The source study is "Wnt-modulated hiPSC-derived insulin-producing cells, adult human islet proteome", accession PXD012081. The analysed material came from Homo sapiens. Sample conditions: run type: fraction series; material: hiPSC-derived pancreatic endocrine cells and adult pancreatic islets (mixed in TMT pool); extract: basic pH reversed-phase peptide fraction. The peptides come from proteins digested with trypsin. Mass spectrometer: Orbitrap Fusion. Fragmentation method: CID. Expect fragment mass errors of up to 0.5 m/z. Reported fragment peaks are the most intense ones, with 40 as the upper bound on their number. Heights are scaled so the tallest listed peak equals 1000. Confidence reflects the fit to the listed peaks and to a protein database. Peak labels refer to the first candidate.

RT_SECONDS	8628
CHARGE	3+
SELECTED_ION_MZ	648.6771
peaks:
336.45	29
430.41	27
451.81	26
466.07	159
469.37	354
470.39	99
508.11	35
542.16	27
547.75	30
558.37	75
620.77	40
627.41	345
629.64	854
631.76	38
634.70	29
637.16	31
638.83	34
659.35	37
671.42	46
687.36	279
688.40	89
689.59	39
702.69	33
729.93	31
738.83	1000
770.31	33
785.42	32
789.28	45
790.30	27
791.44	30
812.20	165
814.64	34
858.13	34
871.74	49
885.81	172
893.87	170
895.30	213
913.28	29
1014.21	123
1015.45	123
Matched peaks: 469.37: y3, 770.31: y6, 629.64: y10^2+, 814.64: y13^2+, 430.41: b2, 558.37: b3, 687.36: b4, 466.07: b6^2+, 738.83: b11^2+, 812.20: b12^2+, 885.81: b13^2+, 470.39: y3 isotope, 688.40: b4 isotope
Candidate peptides: {"(+229.16)-SLQESRPFSVDFFR": "firm"}
Modified residues: a TMT 6/10/11-plex tag on the N-terminus; Molecular formula: C86[13C]4H135N22[15N]O25; Precursor mass error: -0.5 ppm; Organism: Homo sapiens; Observed mass: 1943.009 Da; Order not shown by the fragments: S5-R6, P7-F8, S9-D11